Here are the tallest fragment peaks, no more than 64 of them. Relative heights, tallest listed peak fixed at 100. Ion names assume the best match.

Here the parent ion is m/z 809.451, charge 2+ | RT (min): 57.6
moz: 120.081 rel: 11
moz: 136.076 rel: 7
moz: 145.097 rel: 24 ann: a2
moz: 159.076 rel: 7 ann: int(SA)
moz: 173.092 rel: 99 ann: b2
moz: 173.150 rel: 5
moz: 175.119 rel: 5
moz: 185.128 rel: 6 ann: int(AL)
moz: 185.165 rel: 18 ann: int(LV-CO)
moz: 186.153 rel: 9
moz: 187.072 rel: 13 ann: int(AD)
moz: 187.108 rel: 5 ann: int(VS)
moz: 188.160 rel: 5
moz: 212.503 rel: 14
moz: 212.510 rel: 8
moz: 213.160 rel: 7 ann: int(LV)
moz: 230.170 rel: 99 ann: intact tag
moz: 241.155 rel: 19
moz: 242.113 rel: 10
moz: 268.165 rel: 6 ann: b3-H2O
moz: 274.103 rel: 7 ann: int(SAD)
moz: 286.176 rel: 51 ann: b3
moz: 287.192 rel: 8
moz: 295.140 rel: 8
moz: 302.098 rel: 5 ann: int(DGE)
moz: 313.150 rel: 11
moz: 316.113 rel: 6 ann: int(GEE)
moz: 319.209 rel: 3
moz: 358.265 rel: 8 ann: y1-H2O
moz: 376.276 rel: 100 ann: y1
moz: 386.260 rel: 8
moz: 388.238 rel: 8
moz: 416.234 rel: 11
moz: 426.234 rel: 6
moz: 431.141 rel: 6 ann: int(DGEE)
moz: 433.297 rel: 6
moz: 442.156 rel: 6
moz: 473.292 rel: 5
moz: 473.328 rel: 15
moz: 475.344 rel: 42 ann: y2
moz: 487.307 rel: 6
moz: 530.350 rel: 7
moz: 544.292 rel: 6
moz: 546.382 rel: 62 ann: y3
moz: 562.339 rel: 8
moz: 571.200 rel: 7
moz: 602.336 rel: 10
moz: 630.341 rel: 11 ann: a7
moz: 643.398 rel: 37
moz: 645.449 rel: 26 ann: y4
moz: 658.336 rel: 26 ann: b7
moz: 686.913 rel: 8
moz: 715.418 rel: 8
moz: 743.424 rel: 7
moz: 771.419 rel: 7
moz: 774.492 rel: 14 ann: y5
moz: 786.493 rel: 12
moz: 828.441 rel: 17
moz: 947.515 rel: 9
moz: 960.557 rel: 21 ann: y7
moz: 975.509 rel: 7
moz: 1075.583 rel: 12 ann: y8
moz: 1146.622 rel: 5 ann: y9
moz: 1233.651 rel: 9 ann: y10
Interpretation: TALVSADGEEVAVK(+229.16)
Confidence: very strong, 99%
PTMs: a TMT 6/10/11-plex tag on K14
Elemental formula: C67[13C]4H121N16[15N]O25
Calculated monoisotopic mass: 1616.8824 Da
Explained intensity: 67%
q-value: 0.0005
Protein: Lamin-B2 (Lmnb2, P21619)
Protein's organism: Mus musculus
Measured neutral mass: 1616.887 Da

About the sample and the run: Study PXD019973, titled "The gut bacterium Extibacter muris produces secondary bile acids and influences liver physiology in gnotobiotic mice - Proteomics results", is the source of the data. Organism(s): Mus musculus. Sample details: material: liver. Digested with trypsin. Acquired on Q Exactive HF.